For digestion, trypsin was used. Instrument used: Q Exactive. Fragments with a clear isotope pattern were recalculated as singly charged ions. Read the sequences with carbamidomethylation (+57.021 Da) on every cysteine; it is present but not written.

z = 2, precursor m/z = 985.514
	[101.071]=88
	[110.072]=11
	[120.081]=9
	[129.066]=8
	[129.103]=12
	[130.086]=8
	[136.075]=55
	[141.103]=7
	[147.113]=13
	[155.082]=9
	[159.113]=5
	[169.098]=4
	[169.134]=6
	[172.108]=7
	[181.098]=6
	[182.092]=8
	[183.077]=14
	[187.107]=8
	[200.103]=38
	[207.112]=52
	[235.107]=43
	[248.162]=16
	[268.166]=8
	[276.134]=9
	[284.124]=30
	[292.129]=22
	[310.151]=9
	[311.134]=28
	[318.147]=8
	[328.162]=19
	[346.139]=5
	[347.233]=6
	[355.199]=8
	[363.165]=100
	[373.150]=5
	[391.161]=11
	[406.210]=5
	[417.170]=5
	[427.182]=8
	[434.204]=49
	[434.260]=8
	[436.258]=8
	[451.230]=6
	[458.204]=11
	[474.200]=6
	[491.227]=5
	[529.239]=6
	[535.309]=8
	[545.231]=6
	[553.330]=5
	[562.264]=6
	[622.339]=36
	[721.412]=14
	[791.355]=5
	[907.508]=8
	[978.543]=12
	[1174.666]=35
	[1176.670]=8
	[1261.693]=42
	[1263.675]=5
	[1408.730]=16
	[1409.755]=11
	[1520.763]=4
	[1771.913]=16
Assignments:
mz,ion
147.113,y1 +K
248.162,y2 +T
347.233,y3 +V
434.260,y4 +S
535.309,y5 +T
622.339,y6 +S
721.412,y7 +V
907.508,y9 +SV
978.543,y10 +A
1174.666,y12 +PV
1261.693,y13 +S
235.107,b2 +AY
363.165,b3 +Q
434.204,b4 +A
562.264,b5 +Q
129.103,y1-H2O
130.086,y1-NH3
346.139,b3-NH3
417.170,b4-NH3
545.231,b5-NH3
207.112,a2
406.210,a4
159.113,int. SV-CO
169.098,int. SV-H2O
172.108,int. QA-CO
187.107,int. SV
200.103,int. QA
268.166,int. PVA
276.134,int. QF
292.129,int. YQ
328.162,int. QAQ
355.199,int. SPVA
491.227,int. YQAQ
553.330,int. PVASVV
101.071,immonium Q
120.081,immonium F
136.075,immonium Y
Ranking:
1. AYQAQFSPVASVVSTSVTK (0.99)
PTMs: none
Formula: C88H140N22O29
Calculated monoisotopic mass: 1969.0157 Da
Backbone bonds with an ion: 15 of 18
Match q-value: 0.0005
Neutral mass: 1969.013 Da